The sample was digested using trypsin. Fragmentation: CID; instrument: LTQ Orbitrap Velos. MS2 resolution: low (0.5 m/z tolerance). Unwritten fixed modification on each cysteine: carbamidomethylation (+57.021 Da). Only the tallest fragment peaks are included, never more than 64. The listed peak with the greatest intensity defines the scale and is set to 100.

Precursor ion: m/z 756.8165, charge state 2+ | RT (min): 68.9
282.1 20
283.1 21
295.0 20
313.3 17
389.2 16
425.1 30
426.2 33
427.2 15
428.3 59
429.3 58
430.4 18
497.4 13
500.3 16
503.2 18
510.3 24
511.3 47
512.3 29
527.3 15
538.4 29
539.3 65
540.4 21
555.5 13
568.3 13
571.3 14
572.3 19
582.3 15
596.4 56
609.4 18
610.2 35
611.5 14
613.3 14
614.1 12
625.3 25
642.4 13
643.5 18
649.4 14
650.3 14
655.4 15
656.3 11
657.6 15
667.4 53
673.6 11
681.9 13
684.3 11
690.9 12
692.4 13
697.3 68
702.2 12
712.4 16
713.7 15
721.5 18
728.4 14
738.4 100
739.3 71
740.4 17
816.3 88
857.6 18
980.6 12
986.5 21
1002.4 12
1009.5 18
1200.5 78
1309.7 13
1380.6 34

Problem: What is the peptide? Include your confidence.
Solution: {"LAQPTWCECYAN": 0.99}

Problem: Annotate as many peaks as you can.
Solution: 527.3 y4, 656.3 y5, 816.3 y6, 1002.4 y7, 1200.5 y9, 313.3 b3, 511.3 b5, 697.3 b6, 986.5 b8, 1309.7 b10, 1380.6 b11

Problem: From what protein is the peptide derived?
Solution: Lipoprotein (MXAN_4900, Q1D2R6), residues 174 to 185.